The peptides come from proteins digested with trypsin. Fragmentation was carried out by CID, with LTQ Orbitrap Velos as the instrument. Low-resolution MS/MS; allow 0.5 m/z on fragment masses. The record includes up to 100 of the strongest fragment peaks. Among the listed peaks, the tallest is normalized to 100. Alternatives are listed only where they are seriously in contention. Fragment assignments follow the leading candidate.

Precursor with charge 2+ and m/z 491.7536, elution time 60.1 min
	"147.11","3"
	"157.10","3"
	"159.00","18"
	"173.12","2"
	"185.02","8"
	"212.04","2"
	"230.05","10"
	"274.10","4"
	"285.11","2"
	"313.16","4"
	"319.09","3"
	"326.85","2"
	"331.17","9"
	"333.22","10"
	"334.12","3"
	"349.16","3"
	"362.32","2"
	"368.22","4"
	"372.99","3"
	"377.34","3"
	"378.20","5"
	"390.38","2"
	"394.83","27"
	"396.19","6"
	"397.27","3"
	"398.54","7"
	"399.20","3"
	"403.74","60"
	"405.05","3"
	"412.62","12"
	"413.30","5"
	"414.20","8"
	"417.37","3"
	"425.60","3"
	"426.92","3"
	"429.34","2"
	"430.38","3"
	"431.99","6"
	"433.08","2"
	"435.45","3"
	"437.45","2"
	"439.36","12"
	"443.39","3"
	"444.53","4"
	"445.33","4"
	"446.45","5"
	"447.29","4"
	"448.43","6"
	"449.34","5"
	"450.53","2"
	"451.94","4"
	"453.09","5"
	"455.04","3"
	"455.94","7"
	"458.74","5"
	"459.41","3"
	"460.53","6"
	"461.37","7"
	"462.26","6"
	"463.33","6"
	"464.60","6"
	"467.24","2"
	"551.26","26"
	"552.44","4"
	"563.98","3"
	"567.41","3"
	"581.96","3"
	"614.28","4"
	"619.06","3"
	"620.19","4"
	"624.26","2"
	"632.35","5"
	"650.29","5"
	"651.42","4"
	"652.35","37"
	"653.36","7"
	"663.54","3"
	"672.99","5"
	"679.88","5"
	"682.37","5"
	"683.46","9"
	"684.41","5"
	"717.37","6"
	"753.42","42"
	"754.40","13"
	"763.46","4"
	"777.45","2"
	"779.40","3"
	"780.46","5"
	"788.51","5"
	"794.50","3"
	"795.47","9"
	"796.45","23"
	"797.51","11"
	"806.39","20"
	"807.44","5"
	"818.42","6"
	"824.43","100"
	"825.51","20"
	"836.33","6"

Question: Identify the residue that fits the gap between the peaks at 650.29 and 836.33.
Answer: Delta = 186.04; match: tryptophan (W) (residue mass 186.08).

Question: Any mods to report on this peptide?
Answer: No reportable modification.

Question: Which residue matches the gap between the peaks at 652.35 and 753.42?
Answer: For a gap of 101.07, the match is threonine (T), with residue mass 101.05.

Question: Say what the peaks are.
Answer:
- y1 +K, 147.11
- y2 +W, 333.22
- y4 +AF, 551.26
- y5 +T, 652.35
- y6 +T, 753.42
- y7 +A, 824.43
- y7++, 412.62
- b3 +SAA, 230.05
- b4 +T, 331.17
- b7 +TAF, 650.29
- b8 +W, 836.33
- y7-H2O, 806.39
- y7-H2O++, 403.74
- y8-H2O++, 439.36
- b4-H2O, 313.16
- b5-H2O, 414.20
- b7-H2O, 632.35
- b8-H2O, 818.42
- y4 13C, 552.44
- y5 13C, 653.36
- y6 13C, 754.40
- y7 13C, 825.51

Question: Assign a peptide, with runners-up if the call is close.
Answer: {"SAATTAFWK": "near certain, 99%"}

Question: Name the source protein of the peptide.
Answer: Elongation factor G (fusA, Q601W8, Mesomycoplasma hyopneumoniae), residues 65 to 73; the same sequence is also encoded elsewhere (other genes: 1).

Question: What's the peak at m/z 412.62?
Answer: What appears at m/z 412.62 is y7++, namely the last 7 residues (ATTAFWK), charge 2+.